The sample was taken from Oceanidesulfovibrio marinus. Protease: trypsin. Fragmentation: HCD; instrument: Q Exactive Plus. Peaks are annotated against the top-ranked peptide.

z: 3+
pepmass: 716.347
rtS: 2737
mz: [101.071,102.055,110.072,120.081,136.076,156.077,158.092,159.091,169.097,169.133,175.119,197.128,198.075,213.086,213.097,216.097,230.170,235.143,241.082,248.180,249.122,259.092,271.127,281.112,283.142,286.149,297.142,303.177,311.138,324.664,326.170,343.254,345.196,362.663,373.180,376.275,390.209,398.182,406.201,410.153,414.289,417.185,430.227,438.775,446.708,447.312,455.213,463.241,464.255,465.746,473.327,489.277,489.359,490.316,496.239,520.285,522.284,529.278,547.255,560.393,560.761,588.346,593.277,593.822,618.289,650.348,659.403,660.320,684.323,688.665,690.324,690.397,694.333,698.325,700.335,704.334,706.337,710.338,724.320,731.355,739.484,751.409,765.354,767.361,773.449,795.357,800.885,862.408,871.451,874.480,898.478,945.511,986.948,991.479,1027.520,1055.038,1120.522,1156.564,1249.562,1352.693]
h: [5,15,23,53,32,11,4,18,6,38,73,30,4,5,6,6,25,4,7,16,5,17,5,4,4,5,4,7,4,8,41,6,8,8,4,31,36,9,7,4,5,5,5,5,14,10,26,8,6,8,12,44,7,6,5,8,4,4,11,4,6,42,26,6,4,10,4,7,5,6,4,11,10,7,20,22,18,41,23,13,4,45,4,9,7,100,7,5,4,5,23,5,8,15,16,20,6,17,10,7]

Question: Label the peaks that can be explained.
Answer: 175.119 [y1 +R], 303.177 [y2 +Q], 390.209 [y3 +S], 489.277 [y4 +V], 588.346 [y5 +V], 751.409 [y6 +Y], 898.478 [y7 +F], 1027.520 [y8 +E], 1156.564 [y9 +E], 1352.693 [y11 +PV], 593.277 [b3 +(tmt)-TM(ox)D], 724.320 [b4 +M], 795.357 [b5 +A], 991.479 [b7 +PV], 1120.522 [b8 +E], 1249.562 [b9 +E], 158.092 [y1-NH3], 286.149 [y2-NH3], 373.180 [y3-NH3], 529.278 [b3-CH4SO], 660.320 [b4-CH4SO], 731.355 [b5-CH4SO], 767.361 [a5], 169.097 [int AP], 169.133 [int PV-CO], 197.128 [int PV], 216.097 [int SQ], 241.082 [int EE-H2O], 259.092 [int EE], 283.142 [int FY-CO], 311.138 [int FY], 326.170 [int PVE], 455.213 [int PVEE], 101.071 [Q immonium], 102.055 [E immonium], 120.081 [F immonium], 136.076 [Y immonium], 230.170 [tag ion]

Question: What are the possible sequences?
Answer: (tmt)-TM(ox)DMAPVEEFYVVSQR (90%)